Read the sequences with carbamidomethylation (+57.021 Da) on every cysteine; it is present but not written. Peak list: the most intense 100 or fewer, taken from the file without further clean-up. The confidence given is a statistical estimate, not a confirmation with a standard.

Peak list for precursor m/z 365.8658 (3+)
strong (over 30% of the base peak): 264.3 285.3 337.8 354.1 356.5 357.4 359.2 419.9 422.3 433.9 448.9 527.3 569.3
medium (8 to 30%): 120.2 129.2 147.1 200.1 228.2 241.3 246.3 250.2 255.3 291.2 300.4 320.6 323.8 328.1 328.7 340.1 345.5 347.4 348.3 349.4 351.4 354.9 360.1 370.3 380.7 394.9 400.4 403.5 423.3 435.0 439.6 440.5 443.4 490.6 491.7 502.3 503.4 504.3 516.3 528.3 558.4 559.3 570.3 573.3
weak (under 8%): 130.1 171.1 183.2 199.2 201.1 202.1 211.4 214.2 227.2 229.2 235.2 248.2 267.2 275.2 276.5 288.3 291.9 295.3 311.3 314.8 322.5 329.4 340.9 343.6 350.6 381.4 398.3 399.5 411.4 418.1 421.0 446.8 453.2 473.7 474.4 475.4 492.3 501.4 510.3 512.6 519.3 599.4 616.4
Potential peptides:
1. AKPTEFFQK | confident
Modified residues: none | Elemental formula: C52H78N12O14 | Backbone bonds with an ion: 7 of 8 | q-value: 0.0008
Explained peaks:
| m/z | ion |
|---|---|
| 285.3 | y(4)^2 |
| 569.3 | y(4) |
| 264.3 | b(5)^2 |
| 448.9 | y(7)^2 |
| 422.3 | y(3) |
| 527.3 | b(5) |
| 337.8 | b(6)^2 |
| 400.4 | y(6)^2 |
| 200.1 | b(2) |
| 528.3 | b(5) iso1 |
| 570.3 | y(4) iso1 |
| 147.1 | y(1) |
| 120.2 | imm F |
| 423.3 | y(3) iso1 |
| 275.2 | y(2) |
| 398.3 | b(4) |

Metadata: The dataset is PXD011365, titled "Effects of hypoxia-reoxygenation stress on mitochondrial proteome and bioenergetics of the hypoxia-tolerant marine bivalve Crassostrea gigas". The sample derives from Magallana gigas. Sample conditions: material: gill mitochondria; extract: phosphoprotein-enriched mitochondrial proteins. Proteins were cut into peptides with trypsin. Fragments were measured at unit resolution, so match them within 0.5 m/z.